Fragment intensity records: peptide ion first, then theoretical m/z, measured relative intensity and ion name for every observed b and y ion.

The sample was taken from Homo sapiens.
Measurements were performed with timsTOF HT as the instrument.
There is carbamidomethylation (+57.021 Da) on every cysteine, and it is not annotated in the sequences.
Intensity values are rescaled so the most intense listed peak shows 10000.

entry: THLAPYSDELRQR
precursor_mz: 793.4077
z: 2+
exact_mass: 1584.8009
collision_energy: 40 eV
Mass abundance Ion
303.178 10000 y2
352.198 5259 b3
1163.580 4351 y9
239.114 4221 b2
1014.453 3247 b9
1066.528 3052 y8
701.405 2986 y5
816.432 2727 y6
1234.617 2727 y10
423.235 2661 b4
885.410 2598 b8
1347.702 2338 y11
572.363 2142 y4
END

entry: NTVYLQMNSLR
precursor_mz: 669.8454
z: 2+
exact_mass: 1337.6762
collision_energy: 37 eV
Mass abundance Ion
1024.524 10000 y8
748.377 5601 y6
861.461 5107 y7
1123.593 4419 y9
620.318 2491 y5
216.098 1764 b2
315.166 1364 b3
478.230 1327 b4
288.203 1309 y2
489.278 1127 y4
375.235 1018 y3
591.314 891 b5
719.372 836 b6
END

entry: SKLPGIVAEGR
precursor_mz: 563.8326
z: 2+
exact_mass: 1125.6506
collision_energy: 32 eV
Mass abundance Ion
798.447 10000 y8
329.218 5127 b3
911.531 2312 y9
701.394 2117 y7
361.183 1895 y3
695.445 1838 b7
432.220 1504 y4
644.373 1504 y6
596.377 1421 b6
426.271 975 b4
531.289 641 y5
END

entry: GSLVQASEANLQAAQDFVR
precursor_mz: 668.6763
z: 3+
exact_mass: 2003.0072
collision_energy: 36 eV
Mass abundance Ion
536.283 10000 y4
556.309 7295 b6
664.341 5649 y5
806.416 5176 y7
735.378 4707 y6
934.474 4119 y8
1198.606 3293 b12
END

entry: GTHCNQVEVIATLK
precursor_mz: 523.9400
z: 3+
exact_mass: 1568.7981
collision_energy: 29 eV
Mass abundance Ion
545.366 10000 y5
773.477 9834 y7
349.637 7271 b6(2+)
644.434 6196 y6
432.282 5122 y4
456.166 4463 b4
698.267 4463 b6
926.378 3555 b8
361.245 3389 y3
570.209 2396 b5
1025.447 2314 b9
797.336 2067 b7
END

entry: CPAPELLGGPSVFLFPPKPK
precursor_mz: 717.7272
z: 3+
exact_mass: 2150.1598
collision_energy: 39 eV
Mass abundance Ion
566.366 10000 y5
713.434 3020 y6
973.587 2817 y8
895.434 2474 b9
668.307 2206 b6
781.391 2117 b7
826.519 1686 y7
329.128 1587 b3
838.413 1235 b8
469.313 1185 y4
555.223 974 b5
1178.587 833 b12
1079.519 811 b11
244.166 808 y2
1072.655 602 y9
372.261 503 y3
357.221 451 y6(2+)
628.874 441 y11(2+)
283.687 362 y5(2+)
1159.687 342 y10
912.027 307 y17(2+)
798.979 293 y15(2+)
426.181 278 b4
580.347 253 y10(2+)
1370.783 243 y13
742.437 238 y14(2+)
413.763 221 y7(2+)
1256.740 201 y11
258.091 191 b2
1483.867 191 y14
536.831 176 y9(2+)
685.895 166 y13(2+)
1325.656 166 b13
657.384 159 y12(2+)
487.297 154 y8(2+)
863.501 131 y16(2+)
996.072 131 y19(2+)
1438.740 131 b14
992.487 126 b10
1313.762 124 y12
947.545 114 y18(2+)
END

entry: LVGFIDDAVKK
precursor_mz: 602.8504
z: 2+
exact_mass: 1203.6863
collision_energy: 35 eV
Mass abundance Ion
417.250 10000 b4
788.451 8750 y7
992.541 8638 y9
445.313 8066 y4
675.367 6021 y6
275.208 5342 y2
560.340 5229 y5
930.493 4658 b9
END

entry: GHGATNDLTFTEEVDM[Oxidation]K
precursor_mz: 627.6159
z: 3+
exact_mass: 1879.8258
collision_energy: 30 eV
Mass abundance Ion
434.201 10000 b9(2+)
294.148 9531 y2
867.376 8784 y7
766.329 8223 y6
1014.445 8223 y8
508.244 6821 y4
687.302 6357 b13(2+)
409.175 5889 y3
252.109 5796 b3
766.348 5796 b8
323.146 5605 b4
558.259 5605 b11(2+)
1014.464 5605 b10
637.286 5327 y5
424.194 4954 b5
867.396 4954 b9
507.736 4673 b10(2+)
327.136 4299 b7(2+)
538.237 4111 b6
1115.493 4111 y9
653.264 3645 b7
1115.512 2617 b11
END

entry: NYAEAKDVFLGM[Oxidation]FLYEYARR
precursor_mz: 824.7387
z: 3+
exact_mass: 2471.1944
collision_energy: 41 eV
Mass abundance Ion
1062.533 10000 y17(2+)
898.445 8911 y14(2+)
349.151 8457 b3
840.932 7651 y13(2+)
998.011 7437 y16(2+)
278.114 7192 b2
962.493 7017 y15(2+)
661.322 4841 y10(2+)
717.864 4280 y11(2+)
678.319 4211 b12(2+)
1179.583 3438 y19(2+)
283.164 3403 y4(2+)
429.217 3264 y6(2+)
559.293 3088 y8(2+)
632.811 3052 y9(2+)
1098.051 3018 y18(2+)
402.257 2983 y3
478.193 2703 b4
792.352 2632 b7
1038.489 2598 b9
604.801 2527 b11(2+)
485.759 2351 y7(2+)
549.230 2351 b5
694.363 2280 y5
891.421 2246 b8
1208.595 2246 b11
565.320 2211 y4
791.398 2106 y12(2+)
857.426 1965 y6
1151.573 1685 b10
1149.549 1544 b19(2+)
677.325 1473 b6
1434.720 1053 y11
END

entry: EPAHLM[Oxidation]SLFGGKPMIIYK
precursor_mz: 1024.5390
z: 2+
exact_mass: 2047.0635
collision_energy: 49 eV
Mass abundance Ion
548.283 10000 b5
536.344 6763 y4
695.318 5981 b6
1006.575 5293 y9
423.260 4902 y3
435.199 4805 b4
782.350 4707 b7
1512.734 4119 b14
895.434 4019 b8
1042.503 3823 b9
764.438 3137 y6
1284.641 2844 b12
END